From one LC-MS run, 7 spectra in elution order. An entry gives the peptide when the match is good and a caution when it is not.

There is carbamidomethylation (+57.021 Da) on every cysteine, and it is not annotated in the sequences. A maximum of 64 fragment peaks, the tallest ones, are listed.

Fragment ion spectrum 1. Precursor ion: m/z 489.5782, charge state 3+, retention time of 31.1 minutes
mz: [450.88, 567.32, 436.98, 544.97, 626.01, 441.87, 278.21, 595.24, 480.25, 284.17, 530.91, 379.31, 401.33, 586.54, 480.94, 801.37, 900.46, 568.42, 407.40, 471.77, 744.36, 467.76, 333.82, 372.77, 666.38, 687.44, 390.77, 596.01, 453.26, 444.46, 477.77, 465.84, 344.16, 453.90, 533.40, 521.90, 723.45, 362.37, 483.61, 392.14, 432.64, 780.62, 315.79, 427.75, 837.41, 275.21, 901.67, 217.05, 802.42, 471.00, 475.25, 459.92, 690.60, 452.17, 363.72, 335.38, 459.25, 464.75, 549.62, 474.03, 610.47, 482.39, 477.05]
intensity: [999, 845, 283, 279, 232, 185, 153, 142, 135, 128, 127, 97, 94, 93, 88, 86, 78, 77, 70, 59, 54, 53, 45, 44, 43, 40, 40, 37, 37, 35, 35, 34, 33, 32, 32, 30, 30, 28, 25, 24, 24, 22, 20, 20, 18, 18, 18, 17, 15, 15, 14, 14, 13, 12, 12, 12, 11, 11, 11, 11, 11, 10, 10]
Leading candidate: SER[+6.0201]PGPGGGVCEPR[+6.0201]
Certainty: 0.99
PTMs: a heavy SILAC label on R3 and a heavy SILAC label on R14
Monoisotopic mass: 1465.7135 Da
Precursor mass error: -0.5 ppm
Matched intensity: 78%
Protein match: Cytokine receptor-like factor 1 (Crlf1, Q9JM58)
Residues: 344-357
Peak identities: [(278.21, "y2"), (284.17, "y4^2"), (315.79, "b6^2"), (333.82, "y5^2"), (344.16, "b7^2"), (372.77, "b8^2"), (379.31, "b3"), (390.77, "y7^2"), (401.33, "b9^2"), (407.40, "y3"), (441.87, "b10-H2O^2"), (450.88, "b10^2"), (467.76, "y9^2"), (530.91, "b11^2"), (533.40, "b5"), (544.97, "y11^2"), (567.32, "y4"), (568.42, "y4 isotope"), (586.54, "b12-H2O^2"), (595.24, "b12^2"), (626.01, "y12^2"), (666.38, "y5"), (687.44, "b7"), (723.45, "y6"), (744.36, "b8"), (801.37, "b9"), (802.42, "b9 isotope"), (837.41, "y8"), (900.46, "b10")]

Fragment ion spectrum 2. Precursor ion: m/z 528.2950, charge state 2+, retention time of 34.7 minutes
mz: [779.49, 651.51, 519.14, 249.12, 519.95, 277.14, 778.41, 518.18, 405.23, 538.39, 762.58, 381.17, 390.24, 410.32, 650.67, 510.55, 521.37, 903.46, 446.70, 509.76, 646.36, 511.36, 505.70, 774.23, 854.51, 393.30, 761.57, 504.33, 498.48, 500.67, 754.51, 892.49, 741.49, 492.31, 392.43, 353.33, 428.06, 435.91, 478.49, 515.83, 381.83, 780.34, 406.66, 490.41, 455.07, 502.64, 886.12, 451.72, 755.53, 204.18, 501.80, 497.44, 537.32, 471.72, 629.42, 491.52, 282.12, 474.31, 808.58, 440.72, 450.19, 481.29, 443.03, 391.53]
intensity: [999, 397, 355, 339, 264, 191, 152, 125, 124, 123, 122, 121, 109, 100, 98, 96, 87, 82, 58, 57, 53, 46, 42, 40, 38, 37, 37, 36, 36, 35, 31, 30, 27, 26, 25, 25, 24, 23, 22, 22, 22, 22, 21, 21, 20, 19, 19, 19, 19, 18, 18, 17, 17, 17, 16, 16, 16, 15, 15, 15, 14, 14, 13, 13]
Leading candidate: YLQLQQEK[+6.0201]
Certainty: 0.99
PTMs: a heavy SILAC label on K8
Monoisotopic mass: 1054.5754 Da
Precursor mass error: +0.0 ppm
Matched intensity: 65%
Protein match: Golgi integral membrane protein 4 (Golim4, Q8BXA1)
Residues: 157-164
Peak identities: [(249.12, "a2"), (277.14, "b2"), (390.24, "y6^2"), (393.30, "y3-NH3"), (405.23, "b3"), (410.32, "y3"), (490.41, "a4"), (518.18, "b4"), (519.14, "precursor-H2O^2"), (521.37, "y4-NH3"), (538.39, "y4"), (646.36, "b5"), (651.51, "y5"), (761.57, "y6-H2O"), (774.23, "b6"), (779.49, "y6"), (780.34, "y6 isotope"), (892.49, "y7"), (903.46, "b7")]

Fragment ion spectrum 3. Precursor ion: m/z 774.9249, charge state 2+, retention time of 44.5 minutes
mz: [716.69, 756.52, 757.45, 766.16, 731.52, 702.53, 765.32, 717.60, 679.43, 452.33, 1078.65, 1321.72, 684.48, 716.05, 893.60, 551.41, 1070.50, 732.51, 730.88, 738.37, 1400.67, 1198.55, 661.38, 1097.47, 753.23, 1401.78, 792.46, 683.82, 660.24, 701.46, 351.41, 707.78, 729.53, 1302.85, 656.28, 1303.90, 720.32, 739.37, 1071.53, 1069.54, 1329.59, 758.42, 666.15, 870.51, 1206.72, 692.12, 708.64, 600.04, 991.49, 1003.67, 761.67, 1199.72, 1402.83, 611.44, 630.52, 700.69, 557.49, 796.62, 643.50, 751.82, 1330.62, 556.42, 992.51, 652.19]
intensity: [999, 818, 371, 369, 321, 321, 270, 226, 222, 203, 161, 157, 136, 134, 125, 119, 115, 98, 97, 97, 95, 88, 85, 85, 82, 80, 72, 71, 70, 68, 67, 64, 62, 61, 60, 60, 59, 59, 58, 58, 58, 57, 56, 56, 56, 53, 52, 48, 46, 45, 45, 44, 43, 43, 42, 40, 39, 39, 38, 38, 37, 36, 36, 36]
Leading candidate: VQDQGQTLQVTGLR[+6.0201]
Certainty: 0.99
PTMs: a heavy SILAC label on R14
Monoisotopic mass: 1547.8363 Da
Precursor mass error: -0.7 ppm
Matched intensity: 38%
Protein match: Aldehyde dehydrogenase family 16 member A1 (Aldh16a1, Q571I9)
Residues: 638-651
Peak identities: [(452.33, "y4"), (551.41, "y5"), (656.28, "b6"), (661.38, "y6-H2O or y12^2"), (679.43, "y6"), (716.69, "y13-H2O^2"), (766.16, "precursor-H2O^2"), (792.46, "y7"), (870.51, "b8"), (893.60, "y8"), (1003.67, "y9-H2O"), (1069.54, "a10"), (1078.65, "y10"), (1097.47, "b10"), (1198.55, "b11"), (1199.72, "b11 isotope"), (1206.72, "y11"), (1321.72, "y12")]

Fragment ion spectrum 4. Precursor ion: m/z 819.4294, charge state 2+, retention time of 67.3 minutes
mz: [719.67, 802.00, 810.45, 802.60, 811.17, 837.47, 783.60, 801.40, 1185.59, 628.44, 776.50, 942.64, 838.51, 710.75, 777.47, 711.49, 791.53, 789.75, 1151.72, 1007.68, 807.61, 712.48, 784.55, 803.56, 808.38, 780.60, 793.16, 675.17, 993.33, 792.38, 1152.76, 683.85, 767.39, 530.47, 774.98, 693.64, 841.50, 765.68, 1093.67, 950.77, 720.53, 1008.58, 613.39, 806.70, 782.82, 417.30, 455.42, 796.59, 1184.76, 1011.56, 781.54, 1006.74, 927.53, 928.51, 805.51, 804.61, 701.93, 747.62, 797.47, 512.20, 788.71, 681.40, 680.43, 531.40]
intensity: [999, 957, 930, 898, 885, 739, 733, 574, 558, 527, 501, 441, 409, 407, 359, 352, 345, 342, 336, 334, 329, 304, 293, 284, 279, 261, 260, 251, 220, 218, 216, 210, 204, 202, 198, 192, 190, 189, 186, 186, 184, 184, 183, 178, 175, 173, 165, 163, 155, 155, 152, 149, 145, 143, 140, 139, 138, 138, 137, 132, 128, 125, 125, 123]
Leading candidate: none found

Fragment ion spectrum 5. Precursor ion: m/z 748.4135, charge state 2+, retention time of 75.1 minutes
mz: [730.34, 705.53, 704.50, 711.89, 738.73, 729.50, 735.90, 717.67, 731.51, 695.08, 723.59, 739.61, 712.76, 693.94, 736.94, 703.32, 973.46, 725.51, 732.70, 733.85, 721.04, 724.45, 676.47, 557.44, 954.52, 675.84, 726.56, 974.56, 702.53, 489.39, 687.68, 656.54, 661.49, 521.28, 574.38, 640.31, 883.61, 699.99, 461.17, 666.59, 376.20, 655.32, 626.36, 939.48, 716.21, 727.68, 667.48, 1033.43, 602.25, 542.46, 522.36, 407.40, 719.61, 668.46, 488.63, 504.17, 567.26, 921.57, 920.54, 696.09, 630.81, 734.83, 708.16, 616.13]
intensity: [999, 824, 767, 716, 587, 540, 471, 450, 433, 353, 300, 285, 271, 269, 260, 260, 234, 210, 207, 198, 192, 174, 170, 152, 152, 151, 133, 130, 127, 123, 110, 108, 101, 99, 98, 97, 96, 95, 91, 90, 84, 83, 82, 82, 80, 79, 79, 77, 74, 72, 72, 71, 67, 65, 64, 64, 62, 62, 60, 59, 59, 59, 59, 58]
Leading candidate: SVQNLANLVEFGAK[+6.0201]
Certainty: 0.30
Peak identities: [(542.46, "b5"), (557.44, "y5"), (655.32, "y12^2"), (656.54, "y6"), (883.61, "y8"), (921.57, "b9-H2O"), (939.48, "b9"), (954.52, "y9")]

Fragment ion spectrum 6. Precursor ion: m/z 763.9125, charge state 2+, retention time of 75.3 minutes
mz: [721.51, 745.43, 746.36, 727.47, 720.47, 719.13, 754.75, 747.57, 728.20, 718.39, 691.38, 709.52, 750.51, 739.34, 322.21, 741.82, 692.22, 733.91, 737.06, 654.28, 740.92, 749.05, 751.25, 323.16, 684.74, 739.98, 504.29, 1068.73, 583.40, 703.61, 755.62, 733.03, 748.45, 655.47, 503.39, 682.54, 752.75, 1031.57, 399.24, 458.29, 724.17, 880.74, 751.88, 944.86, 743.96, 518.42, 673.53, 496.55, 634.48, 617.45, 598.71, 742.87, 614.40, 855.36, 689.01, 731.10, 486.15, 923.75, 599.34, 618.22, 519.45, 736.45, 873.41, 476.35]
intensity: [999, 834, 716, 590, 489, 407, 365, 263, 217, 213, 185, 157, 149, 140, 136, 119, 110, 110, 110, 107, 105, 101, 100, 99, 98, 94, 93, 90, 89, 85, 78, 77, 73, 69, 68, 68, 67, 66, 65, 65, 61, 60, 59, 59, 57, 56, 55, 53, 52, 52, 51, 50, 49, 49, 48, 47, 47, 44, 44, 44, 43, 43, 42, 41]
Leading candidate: unidentified

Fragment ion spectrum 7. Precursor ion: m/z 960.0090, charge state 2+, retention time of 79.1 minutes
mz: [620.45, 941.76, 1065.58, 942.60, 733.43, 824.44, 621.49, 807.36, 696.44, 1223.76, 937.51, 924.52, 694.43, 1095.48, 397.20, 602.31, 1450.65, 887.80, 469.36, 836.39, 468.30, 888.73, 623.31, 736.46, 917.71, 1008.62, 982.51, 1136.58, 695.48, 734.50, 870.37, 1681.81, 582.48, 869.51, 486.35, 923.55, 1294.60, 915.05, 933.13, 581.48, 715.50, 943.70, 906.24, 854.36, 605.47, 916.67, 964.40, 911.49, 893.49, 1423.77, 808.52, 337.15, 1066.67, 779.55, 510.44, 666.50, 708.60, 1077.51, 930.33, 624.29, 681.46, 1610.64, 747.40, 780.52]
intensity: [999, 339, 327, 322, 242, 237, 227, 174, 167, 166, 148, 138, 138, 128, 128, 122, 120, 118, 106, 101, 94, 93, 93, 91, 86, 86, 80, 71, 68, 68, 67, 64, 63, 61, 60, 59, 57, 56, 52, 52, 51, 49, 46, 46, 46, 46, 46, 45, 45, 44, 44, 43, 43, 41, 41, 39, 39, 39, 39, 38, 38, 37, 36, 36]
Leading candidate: TPAILEASAGAIQNLCAGR[+6.0201]
Certainty: 0.99
PTMs: a heavy SILAC label on R19
Monoisotopic mass: 1918.0038 Da
Precursor mass error: -0.2 ppm
Matched intensity: 37%
Peak identities: [(468.30, "a5"), (469.36, "y4"), (582.48, "y5"), (696.44, "b7 or y6"), (807.36, "y7-NH3"), (808.52, "y7-NH3 isotope"), (824.44, "y7"), (836.39, "b9-H2O"), (854.36, "b9"), (893.49, "b10-H2O"), (911.49, "b10"), (937.51, "y8"), (964.40, "b11-H2O"), (982.51, "b11"), (1008.62, "y9"), (1065.58, "y10"), (1066.67, "y10 isotope"), (1077.51, "b12-H2O"), (1095.48, "b12"), (1136.58, "y11"), (1223.76, "y12 or b13"), (1294.60, "y13"), (1423.77, "y14"), (1450.65, "b15"), (1681.81, "b17")]

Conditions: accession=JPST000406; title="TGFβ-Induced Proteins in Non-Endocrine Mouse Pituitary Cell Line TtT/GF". The sample is from Mus musculus. The sample: strain: TtT/GF; material: cultured cells; silac mix: vehicle (light) and SB431542 TGFβ receptor I inhibitor (heavy); fraction: fraction 10. The enzyme used for digestion was trypsin. Measurements were performed with LTQ Orbitrap as the instrument. Fragments were measured at unit resolution, so match them within 0.5 m/z.